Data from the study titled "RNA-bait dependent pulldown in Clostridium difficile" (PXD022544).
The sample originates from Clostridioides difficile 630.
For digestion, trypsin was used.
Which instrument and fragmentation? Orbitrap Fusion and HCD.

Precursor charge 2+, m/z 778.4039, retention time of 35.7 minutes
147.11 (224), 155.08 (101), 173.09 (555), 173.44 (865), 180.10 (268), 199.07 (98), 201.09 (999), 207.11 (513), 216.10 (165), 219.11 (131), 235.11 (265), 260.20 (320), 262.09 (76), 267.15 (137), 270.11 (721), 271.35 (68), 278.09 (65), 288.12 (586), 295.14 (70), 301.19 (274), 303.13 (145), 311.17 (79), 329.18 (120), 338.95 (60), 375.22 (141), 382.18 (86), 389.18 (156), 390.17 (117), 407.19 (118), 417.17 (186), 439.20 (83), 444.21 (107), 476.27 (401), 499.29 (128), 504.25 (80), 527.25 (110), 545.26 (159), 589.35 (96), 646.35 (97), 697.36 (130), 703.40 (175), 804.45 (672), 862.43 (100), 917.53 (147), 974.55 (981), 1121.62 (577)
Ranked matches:
  AESFFGITNLTDIK [99%]
Modified residues: none | Precursor error: +0.2 ppm | Explained intensity: 72% | Bond coverage: 12 of 13 | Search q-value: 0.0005 | Protein: Protein translocase subunit SecA 2 (secA2, Q183M9) | Protein positions: 268-281 | Taxon: Clostridioides difficile
What each peak is: 201.09 [b2] | 974.55 [y9] | 270.11 [b3-18] | 804.45 [y7] | 288.12 [b3] | 1121.62 [y10] | 173.09 [a2] | 207.11 [internal-SF-28] | 476.27 [y4] | 260.20 [y2] | 235.11 [internal-SF] | 147.11 [y1] | 417.17 [b4-18] | 703.40 [y6] | 216.10 [internal-TN] | 917.53 [y8] | 375.22 [y3] | 267.15 [internal-FF-28] | 329.18 [internal-ITN] | 444.21 [internal-NLTD] | 589.35 [y5] | 382.18 [internal-SFF] | 439.20 [internal-SFFG] | 311.17 [internal-ITN-18] | 295.14 [internal-FF]